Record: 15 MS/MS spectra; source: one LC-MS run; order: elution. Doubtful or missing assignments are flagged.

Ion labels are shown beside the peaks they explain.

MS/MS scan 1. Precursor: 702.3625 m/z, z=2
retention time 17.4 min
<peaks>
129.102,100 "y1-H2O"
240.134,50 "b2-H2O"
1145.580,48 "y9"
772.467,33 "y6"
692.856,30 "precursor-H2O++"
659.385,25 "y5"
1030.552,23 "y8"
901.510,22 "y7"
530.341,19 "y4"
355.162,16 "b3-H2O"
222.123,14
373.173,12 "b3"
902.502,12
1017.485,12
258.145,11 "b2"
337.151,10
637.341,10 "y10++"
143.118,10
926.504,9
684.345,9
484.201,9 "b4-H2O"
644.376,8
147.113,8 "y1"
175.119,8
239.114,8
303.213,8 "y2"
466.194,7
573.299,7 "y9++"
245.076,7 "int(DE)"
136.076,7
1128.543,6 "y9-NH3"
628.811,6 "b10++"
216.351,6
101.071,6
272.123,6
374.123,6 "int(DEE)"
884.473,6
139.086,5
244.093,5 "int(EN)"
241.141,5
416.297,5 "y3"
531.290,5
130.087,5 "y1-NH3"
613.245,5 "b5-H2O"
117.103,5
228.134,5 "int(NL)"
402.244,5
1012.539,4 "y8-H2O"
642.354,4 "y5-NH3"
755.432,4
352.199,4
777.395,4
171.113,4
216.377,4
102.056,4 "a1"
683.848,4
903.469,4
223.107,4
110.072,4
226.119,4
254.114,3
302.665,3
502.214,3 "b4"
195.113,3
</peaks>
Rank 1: EKDEELENLRK selected as M+1 (prob. 0.99)
Theoretical neutral mass: 1401.7100 Da; Source protein: Paramyosin (EmuJ_000763300, A0A068YCY6); Position in protein: 490-500; Order not shown by the fragments: none

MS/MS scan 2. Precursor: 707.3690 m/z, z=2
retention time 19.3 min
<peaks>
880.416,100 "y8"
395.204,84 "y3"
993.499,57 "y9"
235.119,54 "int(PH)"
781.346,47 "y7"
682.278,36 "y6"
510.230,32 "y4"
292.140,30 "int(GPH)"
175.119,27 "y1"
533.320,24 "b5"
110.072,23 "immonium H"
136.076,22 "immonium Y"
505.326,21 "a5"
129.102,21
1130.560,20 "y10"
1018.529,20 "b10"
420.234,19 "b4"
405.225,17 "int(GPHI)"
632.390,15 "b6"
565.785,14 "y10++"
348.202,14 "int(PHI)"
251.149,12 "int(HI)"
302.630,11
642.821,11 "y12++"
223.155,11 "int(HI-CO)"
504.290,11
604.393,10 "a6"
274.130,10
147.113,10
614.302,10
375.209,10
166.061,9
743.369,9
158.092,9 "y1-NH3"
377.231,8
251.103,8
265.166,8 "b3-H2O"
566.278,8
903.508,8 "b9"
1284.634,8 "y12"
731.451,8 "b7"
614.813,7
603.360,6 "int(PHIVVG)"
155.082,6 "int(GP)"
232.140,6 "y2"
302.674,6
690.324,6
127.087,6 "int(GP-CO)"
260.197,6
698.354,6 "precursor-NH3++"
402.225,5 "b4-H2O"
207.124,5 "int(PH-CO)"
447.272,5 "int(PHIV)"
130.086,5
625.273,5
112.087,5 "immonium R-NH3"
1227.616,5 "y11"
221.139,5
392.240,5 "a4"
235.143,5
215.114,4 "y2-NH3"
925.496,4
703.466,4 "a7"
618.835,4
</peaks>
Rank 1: KGPHIVVGDDYGR selected as M+1 (prob. 0.99)
Theoretical neutral mass: 1411.7208 Da; Source protein: Dynein intermediate chain (A0A068Y7Y7); Position in protein: 591-603; Order not shown by the fragments: G8-D9

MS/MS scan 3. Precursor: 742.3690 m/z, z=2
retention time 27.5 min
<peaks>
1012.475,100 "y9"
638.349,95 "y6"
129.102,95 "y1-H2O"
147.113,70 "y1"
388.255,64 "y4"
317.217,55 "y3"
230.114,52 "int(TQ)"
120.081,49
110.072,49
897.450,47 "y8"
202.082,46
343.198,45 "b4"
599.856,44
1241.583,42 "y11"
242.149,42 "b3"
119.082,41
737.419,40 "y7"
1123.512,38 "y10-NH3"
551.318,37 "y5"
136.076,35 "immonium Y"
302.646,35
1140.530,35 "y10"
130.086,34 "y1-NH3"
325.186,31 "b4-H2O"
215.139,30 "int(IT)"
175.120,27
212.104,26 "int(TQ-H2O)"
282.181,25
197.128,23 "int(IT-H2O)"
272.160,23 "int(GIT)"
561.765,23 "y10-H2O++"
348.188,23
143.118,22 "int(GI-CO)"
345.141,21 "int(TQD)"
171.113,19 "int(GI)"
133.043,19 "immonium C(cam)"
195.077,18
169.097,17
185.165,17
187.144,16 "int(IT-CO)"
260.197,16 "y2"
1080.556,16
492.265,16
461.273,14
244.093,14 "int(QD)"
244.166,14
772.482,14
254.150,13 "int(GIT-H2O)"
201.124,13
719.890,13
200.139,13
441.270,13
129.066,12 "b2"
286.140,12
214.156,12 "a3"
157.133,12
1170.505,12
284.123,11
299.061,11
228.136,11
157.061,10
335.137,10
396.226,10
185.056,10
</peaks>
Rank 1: AGITQDC(+57.02)VSYAGLK selected as M+1 (prob. 0.99)
Theoretical neutral mass: 1481.7184 Da; Source protein: Small ribosomal subunit protein uS5m (A0A068Y2V0); Position in protein: 362-375; Order not shown by the fragments: A1-G2

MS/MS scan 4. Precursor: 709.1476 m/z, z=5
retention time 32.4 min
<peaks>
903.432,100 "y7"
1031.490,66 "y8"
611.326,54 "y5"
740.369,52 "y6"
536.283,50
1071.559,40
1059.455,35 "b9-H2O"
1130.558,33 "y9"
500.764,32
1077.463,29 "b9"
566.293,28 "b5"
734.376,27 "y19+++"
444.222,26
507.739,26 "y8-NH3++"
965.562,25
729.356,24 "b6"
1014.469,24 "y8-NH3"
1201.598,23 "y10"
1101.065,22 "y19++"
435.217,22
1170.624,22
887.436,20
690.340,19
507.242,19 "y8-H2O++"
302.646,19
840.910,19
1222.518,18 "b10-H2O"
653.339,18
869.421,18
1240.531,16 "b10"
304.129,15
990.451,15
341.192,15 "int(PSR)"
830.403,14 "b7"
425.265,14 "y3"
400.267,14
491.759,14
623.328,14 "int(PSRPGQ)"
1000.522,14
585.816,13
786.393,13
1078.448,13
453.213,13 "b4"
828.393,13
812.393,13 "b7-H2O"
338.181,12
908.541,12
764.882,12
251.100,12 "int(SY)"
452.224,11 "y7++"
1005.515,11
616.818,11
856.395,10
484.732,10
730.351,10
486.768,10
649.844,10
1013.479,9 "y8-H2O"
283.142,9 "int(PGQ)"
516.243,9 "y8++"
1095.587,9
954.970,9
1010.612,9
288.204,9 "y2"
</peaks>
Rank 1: VSEHLYTC(+57.02)SYVPSRPGQYTLAVQYEGEHIR selected as M+2 (prob. 0.99)
Theoretical neutral mass: 3538.6940 Da; Source protein: Filamin (EmuJ_000859700, A0A068YFL8); Position in protein: 514-543; Order not shown by the fragments: V1-H4, C8-S9, P12-L20, G26-E27, I29-R30

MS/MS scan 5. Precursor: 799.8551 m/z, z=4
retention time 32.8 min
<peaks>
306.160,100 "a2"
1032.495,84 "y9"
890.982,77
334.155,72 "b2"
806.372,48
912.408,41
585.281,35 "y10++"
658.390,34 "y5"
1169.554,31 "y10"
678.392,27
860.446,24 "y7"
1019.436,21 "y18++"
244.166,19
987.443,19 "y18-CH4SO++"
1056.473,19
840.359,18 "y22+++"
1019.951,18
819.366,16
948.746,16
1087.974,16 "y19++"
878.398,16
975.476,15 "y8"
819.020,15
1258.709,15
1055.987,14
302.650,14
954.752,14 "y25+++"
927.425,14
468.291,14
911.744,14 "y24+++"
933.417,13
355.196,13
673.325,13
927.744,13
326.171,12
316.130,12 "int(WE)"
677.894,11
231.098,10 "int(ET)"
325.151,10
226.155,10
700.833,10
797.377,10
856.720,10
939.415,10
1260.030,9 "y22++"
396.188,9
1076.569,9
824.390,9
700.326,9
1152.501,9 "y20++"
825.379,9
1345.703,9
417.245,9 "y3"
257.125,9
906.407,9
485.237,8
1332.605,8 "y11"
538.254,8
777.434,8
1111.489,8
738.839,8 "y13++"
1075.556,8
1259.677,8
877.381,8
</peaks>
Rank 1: FWETISQEHGIDEM(+15.99)GSYHGDSDLQLER selected as M+1 (prob. 0.98)
Theoretical neutral mass: 3194.3887 Da; Source protein: Tubulin beta-3 chain (TUB-3, Q9NFZ5); Position in protein: 20-46; Order not shown by the fragments: F1-W2, T4-I5, S6-Q7, G10-M14, G15-S16, S21-D22, L23-Q24, L25-R27

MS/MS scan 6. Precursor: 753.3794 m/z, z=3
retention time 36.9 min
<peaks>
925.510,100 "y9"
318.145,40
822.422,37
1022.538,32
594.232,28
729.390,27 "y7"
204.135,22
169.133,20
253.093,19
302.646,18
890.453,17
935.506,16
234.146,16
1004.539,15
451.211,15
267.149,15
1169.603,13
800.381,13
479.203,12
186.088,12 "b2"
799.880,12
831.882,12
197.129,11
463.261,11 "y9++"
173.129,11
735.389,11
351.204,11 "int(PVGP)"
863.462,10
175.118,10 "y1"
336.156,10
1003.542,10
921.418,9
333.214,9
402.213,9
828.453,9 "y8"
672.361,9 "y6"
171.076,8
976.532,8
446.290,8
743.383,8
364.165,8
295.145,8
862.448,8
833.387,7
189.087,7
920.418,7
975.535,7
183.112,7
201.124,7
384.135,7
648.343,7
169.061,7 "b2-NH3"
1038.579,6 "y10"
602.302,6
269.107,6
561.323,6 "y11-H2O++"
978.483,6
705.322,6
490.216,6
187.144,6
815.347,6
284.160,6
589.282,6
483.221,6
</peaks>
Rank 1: GQEC(+57.02)VDTGASITIPVGPETLGR selected as M+1 (prob. 0.90)
Theoretical neutral mass: 2256.1056 Da; Source protein: ATP synthase subunit beta (EmuJ_000752000, A0A068YCF1); Position in protein: 114-135; Order not shown by the fragments: G1-Q2, E3-T12, P17-G21

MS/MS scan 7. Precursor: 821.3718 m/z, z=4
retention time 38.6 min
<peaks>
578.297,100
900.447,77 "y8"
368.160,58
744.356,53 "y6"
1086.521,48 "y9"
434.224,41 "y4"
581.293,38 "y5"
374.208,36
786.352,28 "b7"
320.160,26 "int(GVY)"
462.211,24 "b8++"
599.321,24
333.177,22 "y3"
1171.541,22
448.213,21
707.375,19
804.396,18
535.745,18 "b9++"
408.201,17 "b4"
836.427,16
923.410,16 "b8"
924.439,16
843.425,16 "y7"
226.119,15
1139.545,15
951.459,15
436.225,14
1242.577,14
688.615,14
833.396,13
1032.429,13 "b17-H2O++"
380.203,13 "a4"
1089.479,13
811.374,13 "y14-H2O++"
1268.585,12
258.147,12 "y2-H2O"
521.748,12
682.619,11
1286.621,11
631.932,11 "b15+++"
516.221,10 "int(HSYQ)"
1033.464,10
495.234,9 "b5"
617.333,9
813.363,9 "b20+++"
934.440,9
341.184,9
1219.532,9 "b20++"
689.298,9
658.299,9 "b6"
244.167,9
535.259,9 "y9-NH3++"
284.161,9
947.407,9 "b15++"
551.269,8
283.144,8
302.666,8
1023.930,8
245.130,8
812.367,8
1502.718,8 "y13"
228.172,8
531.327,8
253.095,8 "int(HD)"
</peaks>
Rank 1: GNVHSYQHFFTC(+57.02)YHDTSLWGVYFTGEK selected as M+2 (prob. 0.99)
Theoretical neutral mass: 3279.4509 Da; Source protein: Mitochondrial-processing peptidase subunit beta (EmuJ_000113700, A0A087VZ00); Position in protein: 327-353; Order not shown by the fragments: G1-H4, F10-H14, T16-L18, G25-K27

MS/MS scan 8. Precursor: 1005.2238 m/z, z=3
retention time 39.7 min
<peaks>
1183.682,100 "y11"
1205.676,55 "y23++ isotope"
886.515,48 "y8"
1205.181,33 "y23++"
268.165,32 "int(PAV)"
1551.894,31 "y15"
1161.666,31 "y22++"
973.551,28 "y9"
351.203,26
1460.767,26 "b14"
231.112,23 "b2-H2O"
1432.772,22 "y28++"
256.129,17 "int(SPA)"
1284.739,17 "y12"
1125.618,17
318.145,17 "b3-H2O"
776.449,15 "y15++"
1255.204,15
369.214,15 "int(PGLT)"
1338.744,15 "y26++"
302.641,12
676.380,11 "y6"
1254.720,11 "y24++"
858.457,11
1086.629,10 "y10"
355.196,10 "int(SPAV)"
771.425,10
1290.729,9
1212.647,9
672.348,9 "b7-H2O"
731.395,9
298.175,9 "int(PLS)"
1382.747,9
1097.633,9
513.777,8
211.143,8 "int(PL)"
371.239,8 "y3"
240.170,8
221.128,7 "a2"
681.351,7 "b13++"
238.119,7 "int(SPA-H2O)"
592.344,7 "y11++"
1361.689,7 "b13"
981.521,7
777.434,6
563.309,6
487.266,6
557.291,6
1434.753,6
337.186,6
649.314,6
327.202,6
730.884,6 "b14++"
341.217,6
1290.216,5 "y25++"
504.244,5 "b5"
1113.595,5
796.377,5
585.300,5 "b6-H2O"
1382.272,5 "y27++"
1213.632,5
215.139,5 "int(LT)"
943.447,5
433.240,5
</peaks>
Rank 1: FTSPAVSPPRPSHVPGLTPLSPISAFPVR selected as M+2 (prob. 0.99)
Theoretical neutral mass: 3010.6393 Da; Source protein: Dihydrolipoyllysine-residue succinyltransferase component of 2-oxoglutarate dehydrogenase complex, mitochondrial (EmuJ_000851500, A0A068YCB5); Position in protein: 169-197; Order not shown by the fragments: P8-H13, P15-L17, P22-I23, S24-F26, P27-R29

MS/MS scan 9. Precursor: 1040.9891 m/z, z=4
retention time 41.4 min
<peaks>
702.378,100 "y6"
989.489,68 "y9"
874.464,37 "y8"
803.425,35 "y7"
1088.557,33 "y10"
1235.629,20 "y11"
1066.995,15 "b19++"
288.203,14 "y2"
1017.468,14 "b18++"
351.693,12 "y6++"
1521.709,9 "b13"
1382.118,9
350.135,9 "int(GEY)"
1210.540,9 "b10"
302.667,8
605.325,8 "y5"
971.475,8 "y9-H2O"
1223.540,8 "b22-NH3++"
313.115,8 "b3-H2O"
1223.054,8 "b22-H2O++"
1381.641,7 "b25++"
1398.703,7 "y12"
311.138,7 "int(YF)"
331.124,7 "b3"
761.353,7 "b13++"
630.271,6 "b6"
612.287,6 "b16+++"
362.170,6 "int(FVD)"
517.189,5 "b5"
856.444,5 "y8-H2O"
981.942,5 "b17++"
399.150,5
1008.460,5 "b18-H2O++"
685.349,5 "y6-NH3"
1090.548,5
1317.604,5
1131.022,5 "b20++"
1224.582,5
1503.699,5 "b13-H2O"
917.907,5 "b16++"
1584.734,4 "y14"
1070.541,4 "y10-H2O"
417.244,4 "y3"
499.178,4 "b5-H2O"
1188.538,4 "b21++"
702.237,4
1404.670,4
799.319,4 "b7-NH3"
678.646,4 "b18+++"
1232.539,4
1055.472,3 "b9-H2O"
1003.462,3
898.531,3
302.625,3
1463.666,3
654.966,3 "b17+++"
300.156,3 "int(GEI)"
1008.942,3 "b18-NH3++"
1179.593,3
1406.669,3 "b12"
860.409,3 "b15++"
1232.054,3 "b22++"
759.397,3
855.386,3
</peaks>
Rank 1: SENGEIWKEHPVDPTDQAVQDSLGEYFVDATPSTELR selected as M+1 (prob. 0.98)
Theoretical neutral mass: 4158.9294 Da; Source protein: Ankyrin (A0A068Y9K1); Position in protein: 1073-1109; Order not shown by the fragments: S1-N3, G4-E5, W7-H10, P11-V12, P14-T15, G24-E25, S33-T34, L36-R37

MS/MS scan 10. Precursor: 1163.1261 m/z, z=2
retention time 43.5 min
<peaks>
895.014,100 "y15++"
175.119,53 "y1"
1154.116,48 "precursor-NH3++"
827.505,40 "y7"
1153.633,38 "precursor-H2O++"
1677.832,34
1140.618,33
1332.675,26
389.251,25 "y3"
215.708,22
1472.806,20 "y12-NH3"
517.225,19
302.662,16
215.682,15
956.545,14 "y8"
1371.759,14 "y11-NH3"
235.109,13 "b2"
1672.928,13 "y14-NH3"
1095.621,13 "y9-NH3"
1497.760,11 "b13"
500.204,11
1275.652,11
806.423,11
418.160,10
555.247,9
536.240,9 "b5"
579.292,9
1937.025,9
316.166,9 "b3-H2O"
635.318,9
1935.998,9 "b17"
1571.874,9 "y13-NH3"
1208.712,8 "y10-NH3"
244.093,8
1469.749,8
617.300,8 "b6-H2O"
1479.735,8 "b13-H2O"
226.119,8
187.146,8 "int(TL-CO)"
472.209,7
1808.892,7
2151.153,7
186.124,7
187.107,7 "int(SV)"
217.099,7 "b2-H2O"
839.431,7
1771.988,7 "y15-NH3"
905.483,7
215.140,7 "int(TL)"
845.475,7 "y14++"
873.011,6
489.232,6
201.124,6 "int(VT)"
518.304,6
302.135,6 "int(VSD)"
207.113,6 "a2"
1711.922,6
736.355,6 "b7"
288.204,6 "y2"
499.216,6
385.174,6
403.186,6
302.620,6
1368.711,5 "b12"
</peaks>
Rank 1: FSVSDVTVTYLREPVIETLR selected as M+1 (prob. 0.90)
Theoretical neutral mass: 2323.2424 Da; Source protein: GMP synthase (glutamine-hydrolyzing) (EmuJ_001198000, A0A068XUU5); Position in protein: 600-619; Order not shown by the fragments: F1-S2, V3-D5, V8-R12, P14-E17

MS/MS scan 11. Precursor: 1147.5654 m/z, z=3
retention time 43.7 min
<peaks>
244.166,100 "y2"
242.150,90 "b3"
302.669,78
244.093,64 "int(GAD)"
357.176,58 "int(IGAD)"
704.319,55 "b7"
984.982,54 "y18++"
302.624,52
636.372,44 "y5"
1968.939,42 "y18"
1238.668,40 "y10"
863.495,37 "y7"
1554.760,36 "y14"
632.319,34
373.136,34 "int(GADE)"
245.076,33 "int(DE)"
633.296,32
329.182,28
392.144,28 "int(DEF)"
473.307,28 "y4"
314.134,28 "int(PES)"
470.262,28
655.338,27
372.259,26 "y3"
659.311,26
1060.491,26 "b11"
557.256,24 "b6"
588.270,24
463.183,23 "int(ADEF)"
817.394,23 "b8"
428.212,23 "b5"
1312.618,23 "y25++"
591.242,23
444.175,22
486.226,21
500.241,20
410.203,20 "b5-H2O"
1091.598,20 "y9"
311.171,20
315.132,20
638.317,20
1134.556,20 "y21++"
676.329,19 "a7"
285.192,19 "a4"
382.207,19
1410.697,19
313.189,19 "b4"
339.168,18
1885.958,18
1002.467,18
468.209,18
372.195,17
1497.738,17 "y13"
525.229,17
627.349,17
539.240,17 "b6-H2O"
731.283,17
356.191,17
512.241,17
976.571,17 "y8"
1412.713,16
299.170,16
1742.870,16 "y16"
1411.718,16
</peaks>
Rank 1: AIGADEFLGEGIIN(+0.98)APESTGSGDFDINLYTKPK (prob. 0.85)
Theoretical neutral mass: 3439.6671 Da; Error: +2.1 ppm; Source protein: Calpain 5 (EmuJ_000205500, A0A087W120); Position in protein: 632-664; Order not shown by the fragments: A1-G3, G9-G11, I13-A15, P16-E17, S18-T19, S21-D23, N27-L28, P32-K33

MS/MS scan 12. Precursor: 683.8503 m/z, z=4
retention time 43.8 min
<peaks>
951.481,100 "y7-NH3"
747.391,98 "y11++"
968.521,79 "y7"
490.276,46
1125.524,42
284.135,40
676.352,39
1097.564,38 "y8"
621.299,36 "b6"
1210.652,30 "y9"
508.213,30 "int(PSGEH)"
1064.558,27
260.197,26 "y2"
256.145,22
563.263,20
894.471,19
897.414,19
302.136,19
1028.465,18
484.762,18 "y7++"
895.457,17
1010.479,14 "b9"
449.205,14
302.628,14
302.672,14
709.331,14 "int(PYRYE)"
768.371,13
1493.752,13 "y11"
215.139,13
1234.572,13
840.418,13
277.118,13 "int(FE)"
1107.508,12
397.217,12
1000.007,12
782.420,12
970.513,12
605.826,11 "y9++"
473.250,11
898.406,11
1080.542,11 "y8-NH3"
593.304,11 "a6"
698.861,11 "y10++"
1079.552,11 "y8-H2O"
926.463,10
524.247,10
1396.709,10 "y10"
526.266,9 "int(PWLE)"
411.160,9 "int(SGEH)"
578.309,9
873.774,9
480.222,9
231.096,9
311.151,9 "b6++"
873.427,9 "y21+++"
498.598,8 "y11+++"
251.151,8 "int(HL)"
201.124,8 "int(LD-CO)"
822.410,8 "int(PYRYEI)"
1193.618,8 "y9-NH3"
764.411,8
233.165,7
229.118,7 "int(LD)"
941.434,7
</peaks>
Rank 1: IPSGEHLFELDPWLEPYRYEIK selected as M+1 (prob. 0.80) / IPSGEHLFEDLPWLEPYRYEIK selected as M+1 (prob. 0.05)
Two adjacent residues could be the other way round.

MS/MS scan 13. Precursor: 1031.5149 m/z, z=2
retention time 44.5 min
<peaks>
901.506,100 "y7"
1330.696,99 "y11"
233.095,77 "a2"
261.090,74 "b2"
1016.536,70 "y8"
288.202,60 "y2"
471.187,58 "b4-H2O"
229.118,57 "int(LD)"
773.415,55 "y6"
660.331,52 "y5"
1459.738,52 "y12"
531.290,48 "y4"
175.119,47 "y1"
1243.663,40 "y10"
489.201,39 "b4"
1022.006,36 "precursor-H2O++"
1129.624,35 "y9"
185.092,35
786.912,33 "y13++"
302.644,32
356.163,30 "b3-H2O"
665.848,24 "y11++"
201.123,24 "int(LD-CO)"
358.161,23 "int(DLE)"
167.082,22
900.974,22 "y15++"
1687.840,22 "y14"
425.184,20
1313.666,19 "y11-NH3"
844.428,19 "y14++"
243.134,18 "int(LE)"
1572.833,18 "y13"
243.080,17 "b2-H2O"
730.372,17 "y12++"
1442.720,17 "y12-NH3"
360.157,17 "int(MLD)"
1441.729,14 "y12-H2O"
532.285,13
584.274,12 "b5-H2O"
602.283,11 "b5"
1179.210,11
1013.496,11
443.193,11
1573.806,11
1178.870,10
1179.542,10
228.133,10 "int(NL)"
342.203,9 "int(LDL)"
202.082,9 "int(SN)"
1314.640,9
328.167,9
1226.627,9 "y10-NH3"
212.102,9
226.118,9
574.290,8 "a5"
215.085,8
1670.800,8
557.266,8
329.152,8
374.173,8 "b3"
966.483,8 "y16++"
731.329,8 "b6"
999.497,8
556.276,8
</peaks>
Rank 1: EMLDLESNLDKLENELR selected as M+1 (prob. 0.99)
Theoretical neutral mass: 2060.0096 Da; Source protein: V-type proton ATPase subunit a (EmuJ_000227800, A0A087W1M9); Position in protein: 93-109; Order not shown by the fragments: N14-E15

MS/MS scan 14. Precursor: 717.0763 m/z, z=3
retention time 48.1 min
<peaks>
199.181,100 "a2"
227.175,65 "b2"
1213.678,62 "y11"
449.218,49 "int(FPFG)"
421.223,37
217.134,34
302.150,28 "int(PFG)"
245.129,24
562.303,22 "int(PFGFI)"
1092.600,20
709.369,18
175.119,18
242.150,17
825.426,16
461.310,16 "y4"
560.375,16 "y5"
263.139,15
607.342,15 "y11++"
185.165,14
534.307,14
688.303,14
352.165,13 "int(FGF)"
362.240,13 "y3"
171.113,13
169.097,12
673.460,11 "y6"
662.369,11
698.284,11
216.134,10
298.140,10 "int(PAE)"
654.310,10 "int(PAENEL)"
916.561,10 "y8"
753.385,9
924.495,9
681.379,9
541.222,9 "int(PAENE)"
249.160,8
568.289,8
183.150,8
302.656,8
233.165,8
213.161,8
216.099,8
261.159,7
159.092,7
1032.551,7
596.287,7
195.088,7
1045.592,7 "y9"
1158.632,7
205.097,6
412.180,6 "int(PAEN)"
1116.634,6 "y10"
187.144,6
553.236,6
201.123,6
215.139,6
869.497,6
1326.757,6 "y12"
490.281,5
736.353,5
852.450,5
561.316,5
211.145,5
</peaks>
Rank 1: LIFPFGFIPAENELVVSKK selected as M+1 (prob. 0.99)
Theoretical neutral mass: 2147.2031 Da; Source protein: Myoferlin (EmuJ_000825200, A0A068YBK7); Position in protein: 1831-1849; Order not shown by the fragments: F3-F7, N12-E13, S17-K19

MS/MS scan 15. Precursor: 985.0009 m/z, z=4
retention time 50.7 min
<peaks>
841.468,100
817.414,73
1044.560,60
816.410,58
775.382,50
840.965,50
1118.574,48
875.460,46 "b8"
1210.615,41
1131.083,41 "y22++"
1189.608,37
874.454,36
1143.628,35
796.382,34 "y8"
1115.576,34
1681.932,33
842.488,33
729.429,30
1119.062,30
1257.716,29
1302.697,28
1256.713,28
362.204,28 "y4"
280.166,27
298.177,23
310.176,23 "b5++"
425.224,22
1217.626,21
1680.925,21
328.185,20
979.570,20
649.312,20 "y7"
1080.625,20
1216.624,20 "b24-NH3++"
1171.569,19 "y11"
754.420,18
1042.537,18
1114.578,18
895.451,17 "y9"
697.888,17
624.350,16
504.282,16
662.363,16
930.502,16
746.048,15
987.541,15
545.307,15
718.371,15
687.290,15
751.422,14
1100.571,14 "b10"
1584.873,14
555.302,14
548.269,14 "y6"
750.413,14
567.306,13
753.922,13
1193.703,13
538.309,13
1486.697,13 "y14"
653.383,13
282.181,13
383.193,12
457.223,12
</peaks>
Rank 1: LKETFANAPQSTTGDIPAGVLSHIDSIFEVFTADGTGK selected as M+2 (prob. 0.90)
Theoretical neutral mass: 3933.9636 Da; Source protein: SUN domain containing protein 1 (A0A068Y983); Position in protein: 839-876; Order not shown by the fragments: L1-F5, A6-A8, P9-Q10, S11-I16, P17-I24, D25-I27, F28-E29, A33-D34, G35-K38

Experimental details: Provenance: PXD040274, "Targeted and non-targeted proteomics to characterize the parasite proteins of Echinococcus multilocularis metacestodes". Sample from Echinococcus multilocularis. Experimental condition: material: metacestode vesicle tissue; method: nanoLC C18, Q Exactive, data-dependent label-free. Proteins were subjected to digestion with trypsin. Fragmentation | HCD.